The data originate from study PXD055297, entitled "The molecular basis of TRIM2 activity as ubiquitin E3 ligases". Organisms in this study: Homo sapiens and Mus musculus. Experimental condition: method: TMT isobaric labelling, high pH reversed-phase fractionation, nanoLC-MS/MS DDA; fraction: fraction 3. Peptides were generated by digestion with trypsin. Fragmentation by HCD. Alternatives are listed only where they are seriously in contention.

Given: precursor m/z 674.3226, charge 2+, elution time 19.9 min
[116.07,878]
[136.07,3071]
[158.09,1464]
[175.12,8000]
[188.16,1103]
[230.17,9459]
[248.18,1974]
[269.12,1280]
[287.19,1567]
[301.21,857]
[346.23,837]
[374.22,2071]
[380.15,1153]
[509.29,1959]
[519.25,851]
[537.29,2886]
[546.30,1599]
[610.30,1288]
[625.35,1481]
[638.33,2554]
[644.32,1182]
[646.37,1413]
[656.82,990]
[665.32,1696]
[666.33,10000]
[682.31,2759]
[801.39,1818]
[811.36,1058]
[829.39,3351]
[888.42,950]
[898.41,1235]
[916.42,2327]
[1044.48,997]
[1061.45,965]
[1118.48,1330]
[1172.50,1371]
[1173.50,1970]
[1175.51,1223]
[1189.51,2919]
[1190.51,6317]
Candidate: (tmt)-GSYEYSQER
How sure: secure
Modifications: a TMT 6/10/11-plex tag on the N-terminus | Elemental formula: C55[13C]4H87N14[15N]O21 | Theoretical neutral mass: 1346.6305 Da | Error: +0.1 ppm | Explained intensity: 67% | Backbone bonds with an ion: 8 of 8 | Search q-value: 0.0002 | Precursor neutral mass: 1346.631 Da | Stretches of unproven order: none
Fragment annotation: {"y1": 175.12, "y4": 519.25, "y5": 682.31, "y6": 811.36, "y8": 1061.45, "b1": 287.19, "b2": 374.22, "b3": 537.29, "b4": 666.33, "b5": 829.39, "b6": 916.42, "b7": 1044.48, "y1-17": 158.09, "b6-18": 898.41, "a2": 346.23, "a3": 509.29, "a4": 638.33, "a5": 801.39, "a6": 888.42, "parent-18^2": 665.32, "imm. Y": 136.07, "cleaved tag": 230.17}